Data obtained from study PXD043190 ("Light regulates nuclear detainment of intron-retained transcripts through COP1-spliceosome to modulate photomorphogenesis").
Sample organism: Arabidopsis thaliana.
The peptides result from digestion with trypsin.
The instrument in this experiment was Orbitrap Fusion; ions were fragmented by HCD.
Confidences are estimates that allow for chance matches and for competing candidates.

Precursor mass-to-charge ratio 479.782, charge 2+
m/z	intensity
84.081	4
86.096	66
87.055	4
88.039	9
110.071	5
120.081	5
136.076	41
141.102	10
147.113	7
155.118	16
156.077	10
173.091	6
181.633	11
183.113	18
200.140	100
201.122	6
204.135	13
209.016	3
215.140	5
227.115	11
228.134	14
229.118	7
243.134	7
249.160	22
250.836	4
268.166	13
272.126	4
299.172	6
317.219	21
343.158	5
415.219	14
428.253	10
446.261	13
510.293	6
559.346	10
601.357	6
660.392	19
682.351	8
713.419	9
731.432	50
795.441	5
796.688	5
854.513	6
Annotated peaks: 147.11 -> y1+ +K, 204.14 -> y2+ +G, 317.22 -> y3+ +L, 446.26 -> y4+ +E, 559.35 -> y5+ +I, 660.39 -> y6+ +T, 731.43 -> y7+ +A, 228.13 -> b2+ +NI, 299.17 -> b3+ +A, 428.25 -> y4-H2O+, 713.42 -> y7-H2O+, 87.06 -> a1+, 200.14 -> a2+, 173.09 -> internal AT, 215.14 -> internal TI, 243.13 -> internal IE, 415.22 -> internal ATIE, 84.08 -> imm(K-NH3), 86.10 -> imm(L/I)
Best hit: NIATIELGK
ID confidence: high
Mods: none; Monoisotopic mass: 957.5495 Da; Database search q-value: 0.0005; Order taken from the database: N1-I2